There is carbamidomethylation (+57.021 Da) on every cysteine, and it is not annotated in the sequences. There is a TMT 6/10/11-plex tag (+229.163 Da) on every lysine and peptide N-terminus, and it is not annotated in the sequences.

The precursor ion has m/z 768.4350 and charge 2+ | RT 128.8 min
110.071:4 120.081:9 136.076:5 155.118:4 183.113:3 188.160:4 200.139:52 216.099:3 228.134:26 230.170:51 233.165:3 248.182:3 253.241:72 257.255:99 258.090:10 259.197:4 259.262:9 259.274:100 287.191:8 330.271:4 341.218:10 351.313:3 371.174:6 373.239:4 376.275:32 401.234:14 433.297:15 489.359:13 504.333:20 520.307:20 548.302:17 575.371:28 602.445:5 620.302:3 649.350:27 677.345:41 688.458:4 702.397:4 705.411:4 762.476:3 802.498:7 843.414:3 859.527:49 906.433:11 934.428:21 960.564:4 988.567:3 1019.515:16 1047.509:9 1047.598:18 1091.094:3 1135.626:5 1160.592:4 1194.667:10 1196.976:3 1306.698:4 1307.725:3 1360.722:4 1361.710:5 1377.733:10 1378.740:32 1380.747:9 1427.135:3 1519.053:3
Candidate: GNFEPCILK
Chance of being right: 99%
Formula: C64[13C]8H116N14[15N]2O18S | Theoretical neutral mass: 1534.8583 Da | Matched intensity: 38% | Organism: Mytilus galloprovincialis
Fragment ions: 376.275 is y1, 489.359 is y2, 602.445 is y3, 762.476 is y4, 859.527 is y5, 988.567 is y6, 1135.626 is y7, 287.191 is b1, 401.234 is b2, 548.302 is b3, 677.345 is b4, 934.428 is b6, 1047.509 is b7, 1160.592 is b8, 259.197 is a1, 373.239 is a2, 520.307 is a3, 649.350 is a4, 906.433 is a6, 1019.515 is a7, 371.174 is int. PCI, 120.081 is F immonium, 230.170 is whole tag

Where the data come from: Organism(s): Mytilus galloprovincialis. Sample conditions: run type: fraction series; material: gills; mixed conditions: control, solvent control (acetone) and TDCPP 10 µg/L at 7 and 28 days; extract: high pH reversed-phase peptide fraction; fraction: fraction 6. Protease used: trypsin. Spectra were acquired on LTQ Orbitrap Elite.